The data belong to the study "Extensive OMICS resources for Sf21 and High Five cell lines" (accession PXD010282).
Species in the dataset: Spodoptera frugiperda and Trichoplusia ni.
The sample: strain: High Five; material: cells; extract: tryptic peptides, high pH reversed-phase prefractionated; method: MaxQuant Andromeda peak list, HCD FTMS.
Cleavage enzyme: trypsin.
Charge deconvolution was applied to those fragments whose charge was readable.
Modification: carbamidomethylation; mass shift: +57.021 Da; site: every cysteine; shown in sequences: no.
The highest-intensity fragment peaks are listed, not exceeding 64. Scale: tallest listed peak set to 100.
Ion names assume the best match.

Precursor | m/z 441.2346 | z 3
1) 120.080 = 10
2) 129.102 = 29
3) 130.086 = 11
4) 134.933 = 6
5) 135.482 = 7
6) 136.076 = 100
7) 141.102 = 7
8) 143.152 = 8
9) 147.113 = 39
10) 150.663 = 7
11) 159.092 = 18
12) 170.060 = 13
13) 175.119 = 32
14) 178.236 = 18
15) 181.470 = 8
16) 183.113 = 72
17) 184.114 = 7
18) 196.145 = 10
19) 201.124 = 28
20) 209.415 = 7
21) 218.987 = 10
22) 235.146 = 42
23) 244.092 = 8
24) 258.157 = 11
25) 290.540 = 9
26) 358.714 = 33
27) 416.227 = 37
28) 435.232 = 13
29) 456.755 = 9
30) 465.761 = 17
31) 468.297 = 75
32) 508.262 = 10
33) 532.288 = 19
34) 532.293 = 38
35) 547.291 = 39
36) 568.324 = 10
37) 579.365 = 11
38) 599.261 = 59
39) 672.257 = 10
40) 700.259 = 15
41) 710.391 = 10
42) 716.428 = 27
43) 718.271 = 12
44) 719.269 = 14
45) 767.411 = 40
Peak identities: 147.11 = y1 +K, 579.37 = y4 +RYI, 358.71 = y5^2 +H, 416.23 = y6^2 +D, 465.76 = y7^2 +V, 547.29 = y8^2 +Y, 129.10 = y1-H2O, 130.09 = y1-NH3, 456.76 = y7-H2O^2, 201.12 = a2, 435.23 = parent-H2O^3, 508.26 = internal-VDHR, 136.08 = Y immonium
Candidate: EVYVDHRYIK [99%]
PTMs: none | Chemical formula: C61H92N16O17 | Theoretical neutral mass: 1320.6826 Da